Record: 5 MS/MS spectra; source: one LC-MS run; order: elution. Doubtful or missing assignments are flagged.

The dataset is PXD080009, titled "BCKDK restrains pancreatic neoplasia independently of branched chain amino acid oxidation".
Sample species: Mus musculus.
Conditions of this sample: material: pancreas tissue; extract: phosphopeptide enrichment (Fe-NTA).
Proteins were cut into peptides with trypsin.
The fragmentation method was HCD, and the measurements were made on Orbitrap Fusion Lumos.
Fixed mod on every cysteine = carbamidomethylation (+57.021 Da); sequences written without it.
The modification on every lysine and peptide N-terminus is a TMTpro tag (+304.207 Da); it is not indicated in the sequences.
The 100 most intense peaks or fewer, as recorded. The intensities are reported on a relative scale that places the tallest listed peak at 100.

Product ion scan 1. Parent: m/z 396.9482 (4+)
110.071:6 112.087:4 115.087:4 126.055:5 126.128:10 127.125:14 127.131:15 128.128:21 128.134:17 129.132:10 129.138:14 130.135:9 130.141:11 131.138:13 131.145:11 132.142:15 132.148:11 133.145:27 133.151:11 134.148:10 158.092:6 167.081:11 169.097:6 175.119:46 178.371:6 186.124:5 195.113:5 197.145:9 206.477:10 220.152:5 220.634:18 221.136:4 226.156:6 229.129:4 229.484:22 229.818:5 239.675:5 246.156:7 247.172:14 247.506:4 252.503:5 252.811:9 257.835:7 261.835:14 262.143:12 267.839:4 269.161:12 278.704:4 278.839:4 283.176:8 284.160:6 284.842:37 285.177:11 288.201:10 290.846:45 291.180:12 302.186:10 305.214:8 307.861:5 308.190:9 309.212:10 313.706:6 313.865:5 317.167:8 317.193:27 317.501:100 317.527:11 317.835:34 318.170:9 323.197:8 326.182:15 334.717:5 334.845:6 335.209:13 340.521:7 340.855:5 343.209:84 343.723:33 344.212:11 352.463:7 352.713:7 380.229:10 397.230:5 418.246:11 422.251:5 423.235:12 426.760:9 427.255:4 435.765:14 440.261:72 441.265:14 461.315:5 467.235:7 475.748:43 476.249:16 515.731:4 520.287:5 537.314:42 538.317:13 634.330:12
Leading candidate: RRS[Phospho]PS[Phospho]PPPAR
Estimated probability: 0.99
Other candidates: nothing close
Error: -1.4 ppm | Source protein: Serine/arginine repetitive matrix protein 1 (Srrm1, Q52KI8) | Protein's organism: Mus musculus | Precursor neutral mass: 1583.764 Da | Residues the ladder does not order: P4-S5
Peak identities: 112.087: immonium R-NH3, 126.128: reporter ion, 127.125: reporter ion, 127.131: reporter ion, 128.128: reporter ion, 128.134: reporter ion, 129.132: reporter ion, 129.138: reporter ion, 130.135: reporter ion, 130.141: reporter ion, 131.138: reporter ion, 131.145: reporter ion, 132.142: reporter ion, 132.148: reporter ion, 133.145: reporter ion, 133.151: reporter ion, 134.148: reporter ion, 158.092: y1-NH3, 169.097: PA internal, 175.119: y1, 195.113: PP internal, 206.477: b2+++, 220.634: y4++, 221.136: y4++ iso1, 229.129: y2-NH3, 246.156: y2, 262.143: b3+++, 269.161: y5++, 305.214: intact tag, 309.212: b2++, 326.182: y3-NH3, 343.209: y3, 343.723: b3-H3PO4++, 344.212: y3 iso1, 422.251: y4-H2O, 423.235: y4-NH3, 440.261: y4, 441.265: y4 iso1, 461.315: b1, 475.748: b5-H3PO4++, 476.249: b5-H3PO4++ iso1, 515.731: b5-H2O++, 520.287: y5-NH3, 537.314: y5, 538.317: y5 iso1

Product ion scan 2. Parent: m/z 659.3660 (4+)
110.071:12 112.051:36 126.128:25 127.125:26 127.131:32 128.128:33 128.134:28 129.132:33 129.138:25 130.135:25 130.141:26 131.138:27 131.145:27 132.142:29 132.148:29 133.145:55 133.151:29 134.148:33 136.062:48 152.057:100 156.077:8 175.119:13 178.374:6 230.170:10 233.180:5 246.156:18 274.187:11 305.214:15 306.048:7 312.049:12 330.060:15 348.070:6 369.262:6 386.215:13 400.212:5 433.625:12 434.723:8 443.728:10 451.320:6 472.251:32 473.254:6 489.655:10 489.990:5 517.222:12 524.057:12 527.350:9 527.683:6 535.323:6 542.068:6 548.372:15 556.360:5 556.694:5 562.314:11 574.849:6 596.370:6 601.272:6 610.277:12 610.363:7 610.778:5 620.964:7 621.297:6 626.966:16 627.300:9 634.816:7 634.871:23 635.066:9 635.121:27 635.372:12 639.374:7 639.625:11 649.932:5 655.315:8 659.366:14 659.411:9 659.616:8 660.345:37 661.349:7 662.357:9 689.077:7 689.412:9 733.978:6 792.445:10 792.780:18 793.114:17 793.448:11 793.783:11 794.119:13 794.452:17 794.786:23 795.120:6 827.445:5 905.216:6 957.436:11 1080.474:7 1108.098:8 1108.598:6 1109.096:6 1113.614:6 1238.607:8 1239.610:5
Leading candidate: KKEPAISSQNS[Phospho]PEAR
Estimated probability: 0.98
Other candidates: nothing close
Error: -0.4 ppm | Source protein: Transcription elongation factor A protein 1 (Tcea1, P10711) | Protein's organism: Mus musculus | Precursor neutral mass: 2633.435 Da | Residues the ladder does not order: K2-E3, P4-A5, S8-S11, P12-E13
Peak identities: 126.128: reporter ion, 127.125: reporter ion, 127.131: reporter ion, 128.128: reporter ion, 128.134: reporter ion, 129.132: reporter ion, 129.138: reporter ion, 130.135: reporter ion, 130.141: reporter ion, 131.138: reporter ion, 131.145: reporter ion, 132.142: reporter ion, 132.148: reporter ion, 133.145: reporter ion, 133.151: reporter ion, 134.148: reporter ion, 175.119: y1, 246.156: y2, 305.214: intact tag, 369.262: b1++, 433.625: b3+++, 472.251: y4, 473.254: y4 iso1, 489.655: b5+++, 489.990: b5+++ iso1, 527.350: b6+++, 527.683: b6+++ iso1, 556.360: b7+++, 556.694: b7+++ iso1, 634.871: precursor-H3PO4++++, 635.121: precursor-H3PO4++++ iso1, 635.372: precursor-H3PO4++++ iso2, 649.932: b3++, 655.315: y6-H3PO4, 659.366: precursor++++, 659.616: precursor++++ iso1, 733.978: b5++, 957.436: y9-H3PO4, 1238.607: y12-H3PO4, 1239.610: y12-H3PO4 iso1

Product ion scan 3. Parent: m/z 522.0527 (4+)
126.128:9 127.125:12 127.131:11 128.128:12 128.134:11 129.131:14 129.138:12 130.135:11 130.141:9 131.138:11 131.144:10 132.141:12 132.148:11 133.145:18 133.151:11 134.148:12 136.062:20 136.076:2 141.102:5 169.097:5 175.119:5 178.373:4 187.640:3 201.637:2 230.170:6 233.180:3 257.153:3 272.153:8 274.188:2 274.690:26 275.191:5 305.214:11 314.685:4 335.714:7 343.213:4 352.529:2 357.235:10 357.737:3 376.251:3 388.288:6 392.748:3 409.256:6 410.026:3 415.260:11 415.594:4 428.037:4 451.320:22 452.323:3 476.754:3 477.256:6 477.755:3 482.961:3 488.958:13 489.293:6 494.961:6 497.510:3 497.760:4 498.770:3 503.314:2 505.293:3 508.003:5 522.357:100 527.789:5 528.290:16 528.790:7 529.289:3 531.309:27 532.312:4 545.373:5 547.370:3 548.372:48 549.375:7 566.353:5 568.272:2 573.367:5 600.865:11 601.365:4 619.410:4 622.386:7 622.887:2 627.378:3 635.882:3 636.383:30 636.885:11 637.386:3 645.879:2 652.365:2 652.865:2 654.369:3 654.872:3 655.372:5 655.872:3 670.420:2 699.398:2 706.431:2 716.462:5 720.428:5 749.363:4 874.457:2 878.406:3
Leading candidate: PEPAKS[Phospho]APAPK
Estimated probability: 0.99
Other candidates: nothing close
Error: -1.7 ppm | Precursor neutral mass: 2084.182 Da | Residues the ladder does not order: P1-E2, P3-A4, S6-A7
Peak identities: 126.128: reporter ion, 127.125: reporter ion, 127.131: reporter ion, 128.128: reporter ion, 128.134: reporter ion, 129.131: reporter ion, 129.138: reporter ion, 130.135: reporter ion, 130.141: reporter ion, 131.138: reporter ion, 131.144: reporter ion, 132.141: reporter ion, 132.148: reporter ion, 133.145: reporter ion, 133.151: reporter ion, 134.148: reporter ion, 274.690: y2++, 275.191: y2++ iso1, 305.214: intact tag, 451.320: y1, 452.323: y1 iso1, 503.314: a2, 531.309: b2, 532.312: b2 iso1, 548.372: y2, 549.375: y2 iso1, 566.353: b5++, 600.865: b6-H3PO4++, 601.365: b6-H3PO4++ iso1, 619.410: y3, 636.383: b7-H3PO4++, 636.885: b7-H3PO4++ iso1, 637.386: b7-H3PO4++ iso2, 699.398: b4, 716.462: y4, 720.428: b9-H3PO4++

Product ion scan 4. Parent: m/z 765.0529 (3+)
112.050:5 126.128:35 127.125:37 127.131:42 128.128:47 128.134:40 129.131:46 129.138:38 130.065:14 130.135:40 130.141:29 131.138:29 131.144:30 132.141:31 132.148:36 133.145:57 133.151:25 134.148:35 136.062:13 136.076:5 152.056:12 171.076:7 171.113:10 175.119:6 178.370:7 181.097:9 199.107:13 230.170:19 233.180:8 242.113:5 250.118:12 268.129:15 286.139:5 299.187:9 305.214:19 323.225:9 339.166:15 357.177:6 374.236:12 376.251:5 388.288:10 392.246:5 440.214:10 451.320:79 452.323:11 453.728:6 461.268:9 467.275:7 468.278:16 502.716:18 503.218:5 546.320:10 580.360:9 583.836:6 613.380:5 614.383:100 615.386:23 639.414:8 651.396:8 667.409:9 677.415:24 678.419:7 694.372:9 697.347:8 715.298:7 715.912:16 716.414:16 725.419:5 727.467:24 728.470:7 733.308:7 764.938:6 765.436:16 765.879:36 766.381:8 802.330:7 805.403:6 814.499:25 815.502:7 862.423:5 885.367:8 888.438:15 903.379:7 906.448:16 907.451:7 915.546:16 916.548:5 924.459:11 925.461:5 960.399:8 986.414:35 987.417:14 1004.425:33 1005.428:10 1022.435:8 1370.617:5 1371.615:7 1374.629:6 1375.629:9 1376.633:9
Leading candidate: SS[Phospho]SSSTTPTSATSLYK
Estimated probability: 0.70
Other candidates: SSS[Phospho]SSTTPTSATSLYK [0.20]
Same sequence; the site is what is uncertain.
Source protein: Cingulin-like protein 1 (Cgnl1, Q6AW69) | Protein's organism: Mus musculus | Precursor neutral mass: 2292.137 Da
Peak identities for the first candidate: 126.128: reporter ion, 127.125: reporter ion, 127.131: reporter ion, 128.128: reporter ion, 128.134: reporter ion, 129.131: reporter ion, 129.138: reporter ion, 130.135: reporter ion, 130.141: reporter ion, 131.138: reporter ion, 131.144: reporter ion, 132.141: reporter ion, 132.148: reporter ion, 133.145: reporter ion, 133.151: reporter ion, 134.148: reporter ion, 136.076: immonium Y, 268.129: PTS-H2O internal, 286.139: PTS internal, 305.214: intact tag, 357.177: PTSA internal, 392.246: b1, 451.320: y1, 452.323: y1 iso1, 461.268: b2-H3PO4, 614.383: y2, 615.386: y2 iso1, 715.298: b4-H2O, 727.467: y3, 728.470: y3 iso1, 733.308: b4, 802.330: b5-H2O, 814.499: y4, 815.502: y4 iso1, 903.379: b6-H2O, 915.546: y5, 916.548: y5 iso1, 924.459: b7-H3PO4, 925.461: b7-H3PO4 iso1, 1004.425: b7-H2O, 1005.428: b7-H2O iso1, 1022.435: b7

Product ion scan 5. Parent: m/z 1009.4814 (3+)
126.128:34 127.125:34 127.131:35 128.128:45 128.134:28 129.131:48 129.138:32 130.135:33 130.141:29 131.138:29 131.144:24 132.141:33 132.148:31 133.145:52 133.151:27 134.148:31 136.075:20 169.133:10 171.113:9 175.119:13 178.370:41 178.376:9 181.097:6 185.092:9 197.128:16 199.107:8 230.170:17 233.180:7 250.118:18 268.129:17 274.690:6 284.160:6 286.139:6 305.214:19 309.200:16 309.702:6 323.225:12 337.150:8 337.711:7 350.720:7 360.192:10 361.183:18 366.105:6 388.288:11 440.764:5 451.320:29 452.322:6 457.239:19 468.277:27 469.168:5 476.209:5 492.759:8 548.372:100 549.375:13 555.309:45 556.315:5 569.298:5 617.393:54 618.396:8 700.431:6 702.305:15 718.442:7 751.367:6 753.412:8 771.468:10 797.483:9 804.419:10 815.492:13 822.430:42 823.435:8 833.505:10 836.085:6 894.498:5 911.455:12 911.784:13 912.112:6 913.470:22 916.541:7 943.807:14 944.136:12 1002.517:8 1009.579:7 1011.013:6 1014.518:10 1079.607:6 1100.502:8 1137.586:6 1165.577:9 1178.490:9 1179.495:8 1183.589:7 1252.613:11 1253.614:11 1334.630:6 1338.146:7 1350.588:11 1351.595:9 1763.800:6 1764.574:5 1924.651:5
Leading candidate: YSPTS[Phospho]PTYSPTSPVYTPTS[Phospho]PK
Estimated probability: 0.95
Other candidates: nothing close
Error: -1.2 ppm | Source protein: DNA-directed RNA polymerase II subunit RPB1 (Polr2a, P08775) | Protein's organism: Mus musculus | Precursor neutral mass: 3025.422 Da | Residues the ladder does not order: P3-T4, S5-Y15, P17-S19
Peak identities: 126.128: reporter ion, 127.125: reporter ion, 127.131: reporter ion, 128.128: reporter ion, 128.134: reporter ion, 129.131: reporter ion, 129.138: reporter ion, 130.135: reporter ion, 130.141: reporter ion, 131.138: reporter ion, 131.144: reporter ion, 132.141: reporter ion, 132.148: reporter ion, 133.145: reporter ion, 133.151: reporter ion, 134.148: reporter ion, 136.075: immonium Y, 169.133: PV-CO internal, 171.113: PT-CO internal, 181.097: PT-H2O internal, 185.092: SP internal, 197.128: PV internal, 199.107: PT internal, 268.129: SPT-H2O internal, 274.690: y2++, 284.160: SPV internal, 286.139: SPT internal, 305.214: intact tag, 309.200: y3-H3PO4++, 309.702: y3-H3PO4++ iso1, 360.192: PVY internal, 366.105: PTS[Phospho] internal, 451.320: y1, 452.322: y1 iso1, 457.239: y5++, 468.277: b1, 548.372: y2, 549.375: y2 iso1, 555.309: b2, 556.315: b2 iso1, 617.393: y3-H3PO4, 618.396: y3-H3PO4 iso1, 718.442: y4-H3PO4, 753.412: b4, 815.492: y5-H3PO4, 822.430: b5-H3PO4, 823.435: b5-H3PO4 iso1, 913.470: y5, 916.541: y6-H3PO4, 1014.518: y6, 1079.607: y7-H3PO4, 1100.502: b7-H2O, 1183.589: b8-H3PO4, 1350.588: b9-H2O, 1351.595: b9-H2O iso1